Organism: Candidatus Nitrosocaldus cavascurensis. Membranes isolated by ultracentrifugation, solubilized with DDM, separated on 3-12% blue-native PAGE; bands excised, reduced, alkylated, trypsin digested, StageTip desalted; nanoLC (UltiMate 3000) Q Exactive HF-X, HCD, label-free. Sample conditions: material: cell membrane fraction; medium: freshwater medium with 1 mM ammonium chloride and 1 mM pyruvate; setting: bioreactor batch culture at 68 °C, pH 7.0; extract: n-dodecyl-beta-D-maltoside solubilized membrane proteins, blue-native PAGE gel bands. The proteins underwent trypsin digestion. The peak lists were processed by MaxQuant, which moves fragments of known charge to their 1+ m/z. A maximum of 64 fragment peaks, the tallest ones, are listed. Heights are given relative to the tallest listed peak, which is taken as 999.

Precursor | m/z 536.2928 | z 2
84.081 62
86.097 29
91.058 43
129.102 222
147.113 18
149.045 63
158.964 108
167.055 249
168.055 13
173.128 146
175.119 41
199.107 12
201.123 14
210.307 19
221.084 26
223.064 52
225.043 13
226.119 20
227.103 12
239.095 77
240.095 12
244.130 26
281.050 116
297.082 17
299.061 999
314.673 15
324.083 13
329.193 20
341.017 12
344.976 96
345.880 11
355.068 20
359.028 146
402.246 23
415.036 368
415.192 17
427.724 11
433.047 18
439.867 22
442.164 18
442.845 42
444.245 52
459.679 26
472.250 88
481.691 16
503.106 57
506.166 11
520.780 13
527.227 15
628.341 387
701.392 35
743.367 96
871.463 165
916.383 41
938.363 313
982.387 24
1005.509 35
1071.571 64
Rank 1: SIKDPELNR (99%)
Modified residues: none
Formula: C45H78N14O16
Intensity explained: 22%
Backbone bonds with an ion: 5 of 8
From protein: Iron-sulfur cluster carrier protein (mrp, A0A2K5AR03)
Observed mass: 1070.571 Da
Fragment matches: [(84.081, "K-NH3 immonium"), (86.097, "L/I immonium"), (173.128, "a2"), (175.119, "y1"), (201.123, "b2"), (314.673, "y5²⁺"), (402.246, "y3"), (427.724, "y7-NH3²⁺"), (444.245, "b4"), (628.341, "y5"), (743.367, "y6"), (871.463, "y7")]